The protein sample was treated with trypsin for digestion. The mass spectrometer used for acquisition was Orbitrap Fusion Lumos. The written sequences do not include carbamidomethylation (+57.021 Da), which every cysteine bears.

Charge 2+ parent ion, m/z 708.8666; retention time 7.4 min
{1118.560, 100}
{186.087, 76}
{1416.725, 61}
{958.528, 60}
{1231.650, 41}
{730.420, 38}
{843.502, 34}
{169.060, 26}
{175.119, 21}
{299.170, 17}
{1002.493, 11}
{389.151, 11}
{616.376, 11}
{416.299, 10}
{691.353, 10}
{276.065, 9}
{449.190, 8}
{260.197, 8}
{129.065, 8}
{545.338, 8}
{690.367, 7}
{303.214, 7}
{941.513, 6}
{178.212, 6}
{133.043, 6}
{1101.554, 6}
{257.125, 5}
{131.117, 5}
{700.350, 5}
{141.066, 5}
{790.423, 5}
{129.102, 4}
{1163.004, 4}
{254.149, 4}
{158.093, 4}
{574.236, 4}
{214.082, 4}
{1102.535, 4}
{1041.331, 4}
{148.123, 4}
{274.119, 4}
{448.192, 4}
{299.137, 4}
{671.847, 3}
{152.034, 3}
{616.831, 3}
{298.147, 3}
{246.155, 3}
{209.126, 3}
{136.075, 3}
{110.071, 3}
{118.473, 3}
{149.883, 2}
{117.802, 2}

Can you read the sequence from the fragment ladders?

The precursor has m/z 708.8666 and charge 2+, which gives a neutral mass of 1415.719 Da.

From a start of water plus a proton (19.018), the y ions read from the C-terminal end:
y1 175.119: +156.101 = R
y2 303.214: +128.095 = K
y3 416.299: +113.085 = L/I
y4 545.338: +129.039 = E
y5 616.376: +71.038 = A
y6 730.420: +114.044 = N
y7 843.502: +113.082 = L/I
y8 958.528: +115.026 = D
y9 1118.560: +160.032 = C(+57.02)
y10 1231.650: +113.090 = L/I
The last y ion falls 185.08 short of MH+, which corresponds to a gap that may be A + N, or G + Q (this step gives no order)

Starting from a proton (1.007), the b series reads from the N-terminus:
b2 186.087: +185.080 = a gap that may be A + N, or G + Q (this step gives no order)
b3 299.170: +113.083 = L/I

The steps fix {185.080}LCDLNAELKR, where a mass stands for residues that they leave open. L stands for leucine or isoleucine, which have the same mass.

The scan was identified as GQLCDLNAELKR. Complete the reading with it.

185.080 = GQ (calculated 185.080)
Total: 1415.719 Da calculated, 1415.719 Da from the precursor.

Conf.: very strong, 99%
Fragment ions:
- y1, 175.119
- y2, 303.214
- y3, 416.299
- y4, 545.338
- y5, 616.376
- y6, 730.420
- y7, 843.502
- y8, 958.528
- y9, 1118.560
- y10, 1231.650
- b2, 186.087
- b3, 299.170
- y8-NH3, 941.513
- y11-NH3++, 671.847
- b2-NH3, 169.060
- a2, 158.093
- prec-NH3++, 700.350
- prec, 1416.725
- internal LC, 274.119
- internal CD, 276.065
- internal LCD, 389.151
- imm. C(cam), 133.043